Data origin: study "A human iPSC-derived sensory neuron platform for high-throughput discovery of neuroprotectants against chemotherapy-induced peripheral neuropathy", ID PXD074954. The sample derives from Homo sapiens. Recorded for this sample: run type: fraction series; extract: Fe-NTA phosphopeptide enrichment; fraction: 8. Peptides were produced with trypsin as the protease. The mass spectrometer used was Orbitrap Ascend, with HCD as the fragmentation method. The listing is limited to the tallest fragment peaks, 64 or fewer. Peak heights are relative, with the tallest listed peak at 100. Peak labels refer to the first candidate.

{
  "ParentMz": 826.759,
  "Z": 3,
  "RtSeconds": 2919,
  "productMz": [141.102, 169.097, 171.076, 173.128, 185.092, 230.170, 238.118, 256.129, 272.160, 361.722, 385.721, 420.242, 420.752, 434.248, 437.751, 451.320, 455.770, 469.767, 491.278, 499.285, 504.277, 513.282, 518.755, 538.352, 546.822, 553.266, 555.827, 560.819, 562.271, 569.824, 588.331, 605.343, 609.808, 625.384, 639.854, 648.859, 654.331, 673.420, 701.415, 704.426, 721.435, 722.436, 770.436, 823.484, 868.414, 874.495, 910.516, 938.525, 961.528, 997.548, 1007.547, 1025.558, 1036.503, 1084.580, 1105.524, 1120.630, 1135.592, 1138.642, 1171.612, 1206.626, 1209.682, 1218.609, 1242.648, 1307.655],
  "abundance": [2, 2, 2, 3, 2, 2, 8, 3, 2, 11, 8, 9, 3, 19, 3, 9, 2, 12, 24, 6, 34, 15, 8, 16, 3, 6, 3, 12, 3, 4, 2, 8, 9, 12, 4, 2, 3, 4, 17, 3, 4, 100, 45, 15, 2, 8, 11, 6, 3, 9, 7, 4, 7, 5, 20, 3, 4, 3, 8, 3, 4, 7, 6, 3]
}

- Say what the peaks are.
  451.32  y1 +K(+304.21)
538.35  y2 +S
625.38  y3 +S
722.44  y4 +P
361.72  y4++
823.48  y5 +T
910.52  y6 +S
997.55  y7 +S
1084.58  y8 +S
1171.61  y9 +S
1242.65  y10 +A
420.24  b1 +(+304.21)-D
491.28  b2 +A
588.33  b3 +P
701.42  b4 +I
868.41  b5 +S(+79.97)
1036.50  b7 +PA
1307.66  b10 +SIA
704.43  y4-H2O
770.44  b5-H3PO4
938.53  b7-H3PO4
1025.56  b8-H3PO4
1105.52  b8-H2O
1138.64  b9-H3PO4
1218.61  b9-H2O
1209.68  b10-H3PO4
673.42  a4
141.10  int(AP-CO)
169.10  int(AP)
185.09  int(PS)
238.12  int(PAS-H2O)
256.13  int(PAS)
272.16  int(ASI)

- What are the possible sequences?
  (+304.21)-DAPIS(+79.97)PASIASSSSTPSSK(+304.21) - 0.99

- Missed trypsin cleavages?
  It has none.

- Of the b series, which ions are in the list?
  b1, b2, b3, b4, b5, b7 and b10.

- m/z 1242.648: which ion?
  You are looking at y10 at m/z 1242.648, which corresponds to the last 10 residues (ASSSSTPSSK), charge 1+.

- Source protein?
  Transducin-like enhancer protein 4 (TLE4, Q04727), residues 288 to 306.